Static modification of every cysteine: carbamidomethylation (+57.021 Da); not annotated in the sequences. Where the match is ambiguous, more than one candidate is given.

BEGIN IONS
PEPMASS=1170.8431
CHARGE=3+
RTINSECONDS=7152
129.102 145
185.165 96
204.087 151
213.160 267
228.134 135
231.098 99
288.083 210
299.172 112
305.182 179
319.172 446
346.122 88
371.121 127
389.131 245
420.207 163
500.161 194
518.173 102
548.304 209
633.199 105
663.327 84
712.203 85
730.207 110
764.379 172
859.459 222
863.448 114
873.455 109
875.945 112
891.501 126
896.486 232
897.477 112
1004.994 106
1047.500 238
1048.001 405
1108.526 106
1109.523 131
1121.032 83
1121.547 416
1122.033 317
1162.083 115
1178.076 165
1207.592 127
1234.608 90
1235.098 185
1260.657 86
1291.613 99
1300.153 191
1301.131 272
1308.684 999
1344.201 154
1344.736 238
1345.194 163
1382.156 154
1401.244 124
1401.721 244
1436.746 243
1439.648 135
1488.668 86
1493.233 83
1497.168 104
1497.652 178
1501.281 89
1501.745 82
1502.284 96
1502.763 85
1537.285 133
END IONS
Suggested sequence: DGDTEDDYMNLFSQ[Deamidated]EGEVEKVNMVTDKDTGK (prob. 0.35) or DGDTEDDYMN[Deamidated]LFSQEGEVEKVNMVTDKDTGK (prob. 0.30) or DGDTEDDYMNLFSQEGEVEKVN[Deamidated]MVTDKDTGK (prob. 0.10)
Precursor neutral mass: 3509.507 Da
Interpreted peaks, taking the likeliest candidate: y3 = 305.18, y4 = 420.21, y5 = 548.30, y6 = 663.33, y7 = 764.38, y8 = 863.45, y10 = 1108.53, y11 = 1207.59, y19^2 = 1048.00, y20^2 = 1121.55, y21^2 = 1178.08, y22^2 = 1235.10, y24^2 = 1382.16, y25^2 = 1439.65, y26^2 = 1497.17, b3 = 288.08, b4 = 389.13, b5 = 518.17, b6 = 633.20, y1-H2O = 129.10, y23-H2O^2 = 1291.61, y26-NH3^2 = 1488.67, b4-H2O = 371.12, b5-H2O = 500.16, b7-H2O = 730.21, internal DTE = 346.12, y10 M+1 = 1109.52

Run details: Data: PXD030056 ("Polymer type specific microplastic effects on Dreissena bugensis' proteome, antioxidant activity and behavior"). Organism(s): Dreissena rostriformis bugensis. Experimental condition: material: digestive gland. Proteins were proteolysed with trypsin. Spectra were acquired on Q Exactive HF-X.